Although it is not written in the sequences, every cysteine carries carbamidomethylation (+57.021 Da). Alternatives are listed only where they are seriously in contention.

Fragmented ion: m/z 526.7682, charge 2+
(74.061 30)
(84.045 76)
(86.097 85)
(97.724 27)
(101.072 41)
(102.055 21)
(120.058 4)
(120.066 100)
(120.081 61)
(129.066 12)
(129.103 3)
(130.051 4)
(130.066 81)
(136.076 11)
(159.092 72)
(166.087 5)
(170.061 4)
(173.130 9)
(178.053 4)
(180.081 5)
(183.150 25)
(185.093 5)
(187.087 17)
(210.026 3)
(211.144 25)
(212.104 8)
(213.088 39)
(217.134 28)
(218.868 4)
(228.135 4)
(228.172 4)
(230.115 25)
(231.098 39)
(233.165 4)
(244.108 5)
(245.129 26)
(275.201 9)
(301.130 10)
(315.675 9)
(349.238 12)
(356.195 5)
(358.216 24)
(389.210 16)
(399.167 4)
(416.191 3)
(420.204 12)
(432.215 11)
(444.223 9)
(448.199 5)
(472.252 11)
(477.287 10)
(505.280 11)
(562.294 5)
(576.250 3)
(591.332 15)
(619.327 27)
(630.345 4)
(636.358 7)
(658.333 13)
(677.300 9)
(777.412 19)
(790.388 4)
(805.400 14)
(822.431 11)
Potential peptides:
1. FPLFGGWQT (99%)
PTMs: none
Share of listed intensity explained: 68%
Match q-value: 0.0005
From protein: Dolichyl-diphosphooligosaccharide--protein glycosyltransferase subunit 1 (NEMVEDRAFT_v1g241029, A7RVR9)
Organism: Nematostella vectensis
Neutral mass: 1051.522 Da
Peptide ends: one end was not made by the enzyme
Residues whose order the peaks leave open: F1-P2
Ions assigned:
- 120.066: y1
- 86.097: Imm-L/I
- 84.045: Imm-Q-NH3
- 159.092: Imm-W
- 120.081: Imm-F
- 101.072: Imm-Q
- 231.098: y2-NH3
- 74.061: Imm-T
- 217.134: a2
- 619.327: b6
- 245.129: b2
- 230.115: y2-H2O
- 211.144: int. PL
- 183.150: int. PL-CO
- 358.216: b3
- 102.055: y1-H2O
- 777.412: a7
- 591.332: a6
- 805.400: b7
- 658.333: int. PLFGGW
- 505.280: b4
- 301.130: int. GGW
- 477.287: a4
- 677.300: y6-H2O
- 448.199: int. FGGW
- 244.108: int. GW
- 562.294: b5
- 790.388: y7-H2O
- 416.191: y3-H2O

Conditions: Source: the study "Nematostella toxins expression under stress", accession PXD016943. The sample was sourced from Nematostella vectensis. Sample details: material: whole polyps (3 females pooled); strain: North Carolina population; treatment: control (20 °C, normal conditions). The protein sample was treated with trypsin for digestion. Data were collected with HCD fragmentation on Q Exactive.